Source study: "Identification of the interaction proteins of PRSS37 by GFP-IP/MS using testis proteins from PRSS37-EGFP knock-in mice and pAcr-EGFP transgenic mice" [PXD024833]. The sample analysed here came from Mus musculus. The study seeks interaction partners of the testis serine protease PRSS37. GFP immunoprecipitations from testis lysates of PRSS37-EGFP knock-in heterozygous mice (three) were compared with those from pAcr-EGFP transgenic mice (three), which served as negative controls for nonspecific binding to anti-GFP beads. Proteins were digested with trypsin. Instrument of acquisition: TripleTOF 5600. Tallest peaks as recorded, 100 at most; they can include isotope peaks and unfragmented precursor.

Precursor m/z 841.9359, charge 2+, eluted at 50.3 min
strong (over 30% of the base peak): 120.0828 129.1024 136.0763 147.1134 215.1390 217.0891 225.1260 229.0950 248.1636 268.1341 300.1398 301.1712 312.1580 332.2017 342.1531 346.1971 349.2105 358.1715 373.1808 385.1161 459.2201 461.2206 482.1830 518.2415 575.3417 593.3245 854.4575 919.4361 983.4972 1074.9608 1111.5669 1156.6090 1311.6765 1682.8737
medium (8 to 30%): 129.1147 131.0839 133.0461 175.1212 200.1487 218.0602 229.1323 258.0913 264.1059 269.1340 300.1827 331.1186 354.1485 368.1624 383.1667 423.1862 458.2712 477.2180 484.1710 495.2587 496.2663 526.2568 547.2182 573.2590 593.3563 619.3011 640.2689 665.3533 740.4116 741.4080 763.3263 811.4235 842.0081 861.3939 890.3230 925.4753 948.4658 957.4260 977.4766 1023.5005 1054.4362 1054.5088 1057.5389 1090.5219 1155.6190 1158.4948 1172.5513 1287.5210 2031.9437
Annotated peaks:
147.11 y1 +K
248.16 y2 +T
349.21 y3 +T
593.32 y5 +PF
740.41 y6 +F
854.46 y7 +N
983.50 y8 +E
1111.57 y9 +K
1311.68 y11 +SL
459.22 b4
1090.52 b9
129.10 y1-H2O
225.13 b2-H2O
811.42 b7-H2O
925.48 b8-H2O
215.14 a2
1682.87 prec
120.08 Imm-F
Match: ELESLKENFPFTTK (0.99)
Chemical formula: C77H119N17O25
Mass error: +0.6 ppm
Share of listed intensity explained: 33%
Bonds covered: 10 of 13
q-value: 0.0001
Source protein: Centriolin (Cntrl, A2AL36)
Observed mass: 1681.857 Da